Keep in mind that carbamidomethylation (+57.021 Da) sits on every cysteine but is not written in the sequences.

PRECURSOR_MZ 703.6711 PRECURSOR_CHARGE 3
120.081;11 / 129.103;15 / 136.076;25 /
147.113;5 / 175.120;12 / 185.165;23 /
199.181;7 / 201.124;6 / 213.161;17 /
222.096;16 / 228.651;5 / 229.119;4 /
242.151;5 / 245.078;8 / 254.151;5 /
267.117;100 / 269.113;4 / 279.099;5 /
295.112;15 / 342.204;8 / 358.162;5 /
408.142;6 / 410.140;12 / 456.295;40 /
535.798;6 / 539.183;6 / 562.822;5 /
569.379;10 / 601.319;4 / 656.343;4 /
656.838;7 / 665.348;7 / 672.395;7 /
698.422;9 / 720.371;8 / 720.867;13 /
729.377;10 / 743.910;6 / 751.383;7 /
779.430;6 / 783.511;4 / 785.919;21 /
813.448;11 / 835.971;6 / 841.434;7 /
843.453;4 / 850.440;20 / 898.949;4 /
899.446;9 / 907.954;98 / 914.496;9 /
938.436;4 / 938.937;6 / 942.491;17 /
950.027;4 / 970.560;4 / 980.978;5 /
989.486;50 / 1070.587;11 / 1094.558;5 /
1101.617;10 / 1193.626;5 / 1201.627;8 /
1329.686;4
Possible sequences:
  MYDELQQMKEDELPAIR [0.99]
Modifications: none | Molecular formula: C90H145N23O31S2 | Theoretical neutral mass: 2107.9918 Da | Precursor mass error: -0.2 ppm | Explained intensity: 73% | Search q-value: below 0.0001 | Neutral mass: 2107.991 Da | Residues the ladder does not order: P14-I16
Peaks accounted for: y1 (175.120) | y4 (456.295) | y4++ (228.651) | y5 (569.379) | y6 (698.422) | y7 (813.448) | y8 (942.491) | y9 (1070.587) | y9++ (535.798) | y10 (1201.627) | y10++ (601.319) | y11 (1329.686) | y11++ (665.348) | y12++ (729.377) | y13++ (785.919) | y14++ (850.440) | y15++ (907.954) | y16++ (989.486) | b2 (295.112) | b3 (410.140) | b4 (539.183) | y11-H2O++ (656.343) | y11-NH3++ (656.838) | y12-H2O++ (720.371) | y12-NH3++ (720.867) | y14-H2O++ (841.434) | y15-H2O++ (898.949) | y15-NH3++ (899.446) | y16-NH3++ (980.978) | a2 (267.117) | int. LQ (242.151) | int. DE (245.078) | int. YD (279.099) | int. DEL (358.162) | int. YDE (408.142) | imm Y (136.076)

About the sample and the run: Proteins were digested with trypsin. These are HCD spectra acquired on Orbitrap Fusion Lumos.